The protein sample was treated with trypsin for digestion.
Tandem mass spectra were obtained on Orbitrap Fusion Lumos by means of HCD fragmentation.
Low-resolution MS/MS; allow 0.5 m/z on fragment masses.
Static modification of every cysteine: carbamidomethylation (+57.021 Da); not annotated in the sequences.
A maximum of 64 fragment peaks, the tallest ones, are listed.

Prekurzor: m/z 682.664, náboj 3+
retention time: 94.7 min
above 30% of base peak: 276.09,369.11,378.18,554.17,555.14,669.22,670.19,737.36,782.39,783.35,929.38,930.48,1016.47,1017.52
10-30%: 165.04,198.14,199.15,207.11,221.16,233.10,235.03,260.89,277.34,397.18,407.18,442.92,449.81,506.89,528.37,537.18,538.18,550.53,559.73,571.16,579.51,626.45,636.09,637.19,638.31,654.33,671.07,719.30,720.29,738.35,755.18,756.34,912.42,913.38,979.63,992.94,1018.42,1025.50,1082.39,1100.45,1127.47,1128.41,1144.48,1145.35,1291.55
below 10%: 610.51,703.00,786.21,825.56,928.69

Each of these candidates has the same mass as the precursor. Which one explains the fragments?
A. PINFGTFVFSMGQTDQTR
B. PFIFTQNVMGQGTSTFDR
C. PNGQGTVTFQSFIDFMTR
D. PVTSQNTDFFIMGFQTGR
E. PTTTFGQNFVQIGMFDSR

C, that is, PNGQGTVTFQSFIDFMTR.

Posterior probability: 0.99
Fragment matches:
y8: 1016.47
y5: 669.22
y6: 782.39
y8+i: 1017.52
y4: 554.17
b8-H2O or y12-H2O(2+): 737.36
y6+i: 783.35
y5+i: 670.19
y7: 929.38
y2: 276.09
b8(2+): 378.18
b6-H2O or y4-NH3: 537.18
y9: 1144.48
b8: 755.18
b7: 654.33
b11-NH3: 1100.45
b10-H2O(2+): 506.89
y9-NH3: 1127.47
b11(2+): 559.73
b4: 397.18
y3: 407.18
y9+i: 1145.35
y10: 1291.55
y14(2+): 825.56